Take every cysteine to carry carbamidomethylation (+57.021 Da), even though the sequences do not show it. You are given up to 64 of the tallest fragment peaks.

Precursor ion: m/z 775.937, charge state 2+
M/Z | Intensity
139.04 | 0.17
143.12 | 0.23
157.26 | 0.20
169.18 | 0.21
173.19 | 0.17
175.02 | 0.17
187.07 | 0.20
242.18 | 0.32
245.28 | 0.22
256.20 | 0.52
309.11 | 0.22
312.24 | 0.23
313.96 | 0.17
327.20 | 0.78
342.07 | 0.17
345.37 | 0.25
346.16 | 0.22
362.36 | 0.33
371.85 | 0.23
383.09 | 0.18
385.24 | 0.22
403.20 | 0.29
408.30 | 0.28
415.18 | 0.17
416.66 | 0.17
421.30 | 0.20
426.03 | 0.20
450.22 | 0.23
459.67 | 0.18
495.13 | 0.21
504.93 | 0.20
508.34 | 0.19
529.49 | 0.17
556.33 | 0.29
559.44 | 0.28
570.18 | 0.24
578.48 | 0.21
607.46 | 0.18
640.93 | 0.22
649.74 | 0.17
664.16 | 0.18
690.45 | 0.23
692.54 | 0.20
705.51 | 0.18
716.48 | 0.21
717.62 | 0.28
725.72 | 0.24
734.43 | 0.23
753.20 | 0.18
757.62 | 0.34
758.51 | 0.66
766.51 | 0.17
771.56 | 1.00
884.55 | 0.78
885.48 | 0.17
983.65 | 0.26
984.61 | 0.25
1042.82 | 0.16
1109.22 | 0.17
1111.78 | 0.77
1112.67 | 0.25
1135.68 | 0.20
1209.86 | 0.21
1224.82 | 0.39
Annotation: 559.44 (y4), 771.56 (y6), 884.55 (y7), 983.65 (y8), 1111.78 (y9), 1224.82 (y10), 256.20 (b3), 327.20 (b4), 157.26 (a2 or y1-H2O), 885.48 (y7 M+1), 1112.67 (y9 M+1)
First choice: AIAALQVLPDTPWR
Confidence: 0.99
Runners-up: none found
PTMs: none
Monoisotopic mass: 1549.8617 Da
Backbone bonds with an ion: 7 of 13
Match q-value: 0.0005

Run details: Proteolysis was carried out with trypsin. The fragments were produced by HCD. Fragment tolerance: 0.5 m/z.